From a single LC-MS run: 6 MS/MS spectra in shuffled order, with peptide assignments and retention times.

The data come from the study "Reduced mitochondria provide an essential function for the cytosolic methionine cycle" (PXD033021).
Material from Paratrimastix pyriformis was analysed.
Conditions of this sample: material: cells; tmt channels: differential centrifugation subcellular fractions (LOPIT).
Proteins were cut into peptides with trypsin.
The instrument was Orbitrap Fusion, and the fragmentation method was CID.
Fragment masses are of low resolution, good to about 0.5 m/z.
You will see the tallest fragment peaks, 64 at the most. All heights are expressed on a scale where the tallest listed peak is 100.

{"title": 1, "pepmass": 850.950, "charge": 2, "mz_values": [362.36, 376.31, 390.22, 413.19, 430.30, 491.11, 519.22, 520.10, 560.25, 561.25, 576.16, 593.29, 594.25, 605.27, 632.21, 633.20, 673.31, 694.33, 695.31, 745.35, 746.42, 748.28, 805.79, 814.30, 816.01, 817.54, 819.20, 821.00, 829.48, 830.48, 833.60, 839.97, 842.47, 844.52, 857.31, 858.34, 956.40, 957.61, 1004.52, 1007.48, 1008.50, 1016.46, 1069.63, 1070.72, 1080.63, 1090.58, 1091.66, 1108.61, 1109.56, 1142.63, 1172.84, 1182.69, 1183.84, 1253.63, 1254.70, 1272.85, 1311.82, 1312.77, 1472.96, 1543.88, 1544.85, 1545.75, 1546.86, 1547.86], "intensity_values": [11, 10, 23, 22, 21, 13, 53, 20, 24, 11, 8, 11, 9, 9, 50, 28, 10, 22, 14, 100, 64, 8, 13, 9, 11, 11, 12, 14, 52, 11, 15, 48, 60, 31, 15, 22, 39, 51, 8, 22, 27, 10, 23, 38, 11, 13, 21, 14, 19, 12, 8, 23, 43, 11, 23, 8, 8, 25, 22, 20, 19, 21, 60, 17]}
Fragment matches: 430.30 = y4, 593.29 = y5, 694.33 = y6, 857.31 = y7, 956.40 = y8, 1069.63 = y9, 1182.69 = y10, 1311.82 = y11, 390.22 = b1, 519.22 = b2, 632.21 = b3, 745.35 = b4, 844.52 = b5, 1007.48 = b6, 1108.61 = b7, 413.19 = y4-NH3, 576.16 = y5-NH3, 1090.58 = b7-H2O, 1253.63 = b8-H2O, 362.36 = a1, 491.11 = a2, 520.10 = b2 iso1
Best hit: (tmt)-C(cam)ELLVYTYPSAR [99%]
tR = 106.5 min

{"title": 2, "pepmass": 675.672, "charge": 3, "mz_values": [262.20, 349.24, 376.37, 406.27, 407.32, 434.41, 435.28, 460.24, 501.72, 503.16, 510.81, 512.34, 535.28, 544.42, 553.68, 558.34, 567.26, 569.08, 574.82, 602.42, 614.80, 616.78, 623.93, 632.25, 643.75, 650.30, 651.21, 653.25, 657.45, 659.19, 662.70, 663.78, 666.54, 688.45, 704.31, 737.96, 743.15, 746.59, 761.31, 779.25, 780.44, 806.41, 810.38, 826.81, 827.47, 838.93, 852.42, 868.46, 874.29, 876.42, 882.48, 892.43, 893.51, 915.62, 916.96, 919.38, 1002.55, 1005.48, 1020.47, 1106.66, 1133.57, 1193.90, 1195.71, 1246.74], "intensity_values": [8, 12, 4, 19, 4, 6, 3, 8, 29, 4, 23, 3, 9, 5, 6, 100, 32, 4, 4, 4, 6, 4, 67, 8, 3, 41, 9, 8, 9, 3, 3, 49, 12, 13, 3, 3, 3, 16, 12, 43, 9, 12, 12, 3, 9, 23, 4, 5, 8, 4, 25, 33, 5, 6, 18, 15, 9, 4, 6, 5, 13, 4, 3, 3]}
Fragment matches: 262.20 = y2, 349.24 = y3, 406.27 = y4, 535.28 = y5, 650.30 = y6, 779.25 = y7, 892.43 = y8, 1005.48 = y9, 1106.66 = y10, 806.41 = b6, 919.38 = b7, 460.24 = b7 2+, 1020.47 = b8, 510.81 = b8 2+, 1133.57 = b9, 567.26 = b9 2+, 1246.74 = b10, 623.93 = b10 2+, 688.45 = b11 2+, 810.38 = b13 2+, 838.93 = b14 2+, 882.48 = b15 2+, 632.25 = y6-H2O, 761.31 = y7-H2O, 657.45 = b5-H2O, 1002.55 = b8-H2O, 501.72 = b8-H2O 2+, 558.34 = b9-H2O 2+, 916.96 = b16-H2O 2+, 407.32 = y4 iso1, 651.21 = y6 iso1, 780.44 = y7 iso1, 893.51 = y8 iso1
Best hit: (tmt)-SVDGSMITLLEDEGSSR [99%]
tR = 126.8 min

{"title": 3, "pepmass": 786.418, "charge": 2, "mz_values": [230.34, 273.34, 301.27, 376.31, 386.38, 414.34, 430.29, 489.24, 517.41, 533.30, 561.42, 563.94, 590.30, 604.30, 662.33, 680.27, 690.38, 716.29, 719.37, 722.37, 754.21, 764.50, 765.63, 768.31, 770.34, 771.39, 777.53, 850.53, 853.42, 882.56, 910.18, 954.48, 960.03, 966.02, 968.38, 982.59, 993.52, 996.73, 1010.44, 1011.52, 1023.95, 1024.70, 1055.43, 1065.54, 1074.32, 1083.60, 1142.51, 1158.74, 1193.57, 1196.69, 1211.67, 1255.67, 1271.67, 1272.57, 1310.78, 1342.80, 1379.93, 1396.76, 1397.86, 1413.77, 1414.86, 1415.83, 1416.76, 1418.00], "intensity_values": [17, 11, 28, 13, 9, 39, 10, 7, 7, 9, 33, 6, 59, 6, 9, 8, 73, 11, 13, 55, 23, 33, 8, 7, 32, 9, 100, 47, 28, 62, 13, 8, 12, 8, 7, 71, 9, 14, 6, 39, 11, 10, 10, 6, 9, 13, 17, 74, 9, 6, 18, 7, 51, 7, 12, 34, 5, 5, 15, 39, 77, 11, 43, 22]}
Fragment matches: 489.24 = y4, 590.30 = y5, 719.37 = y6, 882.56 = y7, 1011.52 = y8, 1158.74 = y9, 1271.67 = y10, 301.27 = b1, 414.34 = b2, 561.42 = b3, 690.38 = b4, 853.42 = b5, 982.59 = b6, 1083.60 = b7, 1211.67 = b8, 1310.78 = b9, 1397.86 = b10, 993.52 = y8-H2O, 1065.54 = b7-H2O, 1193.57 = b8-H2O, 1379.93 = b10-H2O, 273.34 = a1, 386.38 = a2, 533.30 = a3, 954.48 = a6, 777.53 = parent-H2O 2+, 1272.57 = y10 iso1
Best hit: (tmt)-ALFEYETQVSR [99%]
tR = 97.9 min

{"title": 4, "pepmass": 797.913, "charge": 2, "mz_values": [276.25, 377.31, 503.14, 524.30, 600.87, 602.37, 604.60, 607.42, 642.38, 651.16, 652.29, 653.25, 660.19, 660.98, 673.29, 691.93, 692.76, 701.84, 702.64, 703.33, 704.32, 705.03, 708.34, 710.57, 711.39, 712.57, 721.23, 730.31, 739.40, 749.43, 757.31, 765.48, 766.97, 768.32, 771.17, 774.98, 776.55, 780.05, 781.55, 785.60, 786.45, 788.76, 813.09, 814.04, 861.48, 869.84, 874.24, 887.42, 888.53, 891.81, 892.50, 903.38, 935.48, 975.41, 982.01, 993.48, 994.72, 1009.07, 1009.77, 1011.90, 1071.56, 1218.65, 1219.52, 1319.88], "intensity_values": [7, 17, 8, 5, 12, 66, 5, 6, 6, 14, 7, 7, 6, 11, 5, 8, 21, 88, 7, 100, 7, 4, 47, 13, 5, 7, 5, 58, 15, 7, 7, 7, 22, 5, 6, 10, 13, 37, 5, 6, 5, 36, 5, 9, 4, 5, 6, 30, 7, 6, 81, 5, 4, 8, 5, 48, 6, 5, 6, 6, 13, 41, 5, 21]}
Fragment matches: 276.25 = y3, 377.31 = y4, 524.30 = y5, 708.34 = y7, 892.50 = y9, 993.48 = y10, 503.14 = b3, 602.37 = b4, 703.33 = b5, 887.42 = b7, 1071.56 = b9, 1218.65 = b10, 1319.88 = b11, 975.41 = y10-H2O, 788.76 = parent-H2O 2+, 704.32 = b5 iso1, 888.53 = b7 iso1, 1219.52 = b10 iso1
Best hit: (tmt)-GSEVTPSPSFTTGV [99%]
tR = 108.1 min

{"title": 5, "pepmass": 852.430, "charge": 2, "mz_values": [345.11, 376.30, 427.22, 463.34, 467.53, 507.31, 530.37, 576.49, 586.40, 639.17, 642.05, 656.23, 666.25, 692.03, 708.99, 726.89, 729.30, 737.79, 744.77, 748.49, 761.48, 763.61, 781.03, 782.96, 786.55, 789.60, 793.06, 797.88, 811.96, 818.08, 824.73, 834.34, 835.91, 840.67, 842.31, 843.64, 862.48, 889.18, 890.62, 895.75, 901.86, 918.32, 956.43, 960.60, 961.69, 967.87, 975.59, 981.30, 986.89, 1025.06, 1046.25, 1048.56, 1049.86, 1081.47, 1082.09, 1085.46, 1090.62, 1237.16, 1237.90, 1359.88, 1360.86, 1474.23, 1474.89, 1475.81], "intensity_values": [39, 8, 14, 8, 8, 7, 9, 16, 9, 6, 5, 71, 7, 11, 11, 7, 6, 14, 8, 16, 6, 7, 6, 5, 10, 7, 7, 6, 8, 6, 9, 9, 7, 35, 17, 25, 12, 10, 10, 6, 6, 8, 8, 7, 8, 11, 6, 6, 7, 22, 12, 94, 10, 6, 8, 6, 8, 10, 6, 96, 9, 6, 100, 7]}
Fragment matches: 345.11 = y3, 656.23 = y6, 842.31 = y7, 956.43 = y8, 1085.46 = y9, 748.49 = b4, 862.48 = b5, 1048.56 = b6, 1359.88 = b9, 1474.89 = b10, 427.22 = y4-NH3, 639.17 = y6-NH3, 834.34 = a5, 843.64 = parent-H2O 2+, 1360.86 = b9 iso1, 1475.81 = b10 iso1
Best hit: (tmt)-YILENWPDVDPN [99%]
tR = 151.6 min

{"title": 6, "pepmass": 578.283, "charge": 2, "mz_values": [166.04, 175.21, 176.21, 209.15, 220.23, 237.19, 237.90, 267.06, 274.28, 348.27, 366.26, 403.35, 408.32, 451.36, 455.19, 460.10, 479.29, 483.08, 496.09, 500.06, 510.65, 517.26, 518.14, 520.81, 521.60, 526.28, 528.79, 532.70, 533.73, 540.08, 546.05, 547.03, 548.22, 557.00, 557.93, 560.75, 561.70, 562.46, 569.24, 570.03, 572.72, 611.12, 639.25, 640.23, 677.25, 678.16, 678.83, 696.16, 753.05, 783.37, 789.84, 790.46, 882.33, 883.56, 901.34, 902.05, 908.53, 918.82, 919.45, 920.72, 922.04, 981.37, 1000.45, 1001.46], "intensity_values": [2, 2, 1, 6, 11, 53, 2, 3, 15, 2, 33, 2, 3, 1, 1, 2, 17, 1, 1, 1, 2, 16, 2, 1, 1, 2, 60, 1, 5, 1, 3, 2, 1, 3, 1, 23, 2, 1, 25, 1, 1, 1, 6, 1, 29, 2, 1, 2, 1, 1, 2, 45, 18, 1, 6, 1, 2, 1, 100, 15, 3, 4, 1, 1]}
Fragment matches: 175.21 = y1, 274.28 = y2, 403.35 = y3, 517.26 = y5, 677.25 = y6, 790.46 = y7, 919.45 = y8, 528.79 = y9 2+, 237.19 = b2, 366.26 = b3, 479.29 = b4, 639.25 = b5, 696.16 = b6, 882.33 = b8, 981.37 = b9, 901.34 = y8-H2O, 348.27 = b3-H2O, 209.15 = a2, 569.24 = parent-H2O 2+, 518.14 = y5 iso1, 640.23 = b5 iso1, 678.16 = y6 iso1
Best hit: VHELC(cam)GGEVR [99%]
tR = 29.7 min